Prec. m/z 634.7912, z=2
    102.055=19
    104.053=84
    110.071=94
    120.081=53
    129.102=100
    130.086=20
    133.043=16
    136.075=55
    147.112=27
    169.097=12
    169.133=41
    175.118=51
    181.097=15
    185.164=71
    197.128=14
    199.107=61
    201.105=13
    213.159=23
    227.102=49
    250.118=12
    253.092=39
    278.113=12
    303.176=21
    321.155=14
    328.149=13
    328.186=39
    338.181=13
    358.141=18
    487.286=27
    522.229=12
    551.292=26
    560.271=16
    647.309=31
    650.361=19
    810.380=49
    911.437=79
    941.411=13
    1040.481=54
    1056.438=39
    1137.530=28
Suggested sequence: MPETC[Carbamidomethyl]VNVYR [firm]
Mods: carbamidomethylation on C5
Elemental formula: C53H85N15O17S2
Theoretical neutral mass: 1267.5689 Da
Matched intensity: 36%
Bonds covered: 7 of 9
Measured neutral mass: 1267.568 Da
Residues the ladder does not order: T4-C5, N7-V8
Ion assignments:
m/z 175.118: y1
m/z 338.181: y2
m/z 551.292: y4
m/z 650.361: y5
m/z 911.437: y7
m/z 1040.481: y8
m/z 1137.530: y9
m/z 358.141: b3
m/z 321.155: y2-NH3
m/z 201.105: a2
m/z 328.149: int PET
m/z 102.055: imm. E
m/z 104.053: imm. M
m/z 133.043: imm. C(cam)
m/z 136.075: imm. Y

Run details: Origin (species): Rattus norvegicus. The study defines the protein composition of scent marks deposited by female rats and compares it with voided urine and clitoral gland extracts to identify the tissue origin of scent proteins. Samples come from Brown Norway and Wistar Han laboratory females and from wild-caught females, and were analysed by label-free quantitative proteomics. Conditions of this sample: method: nanoLC-MS/MS, data-dependent acquisition, label-free. Digestion enzyme: trypsin.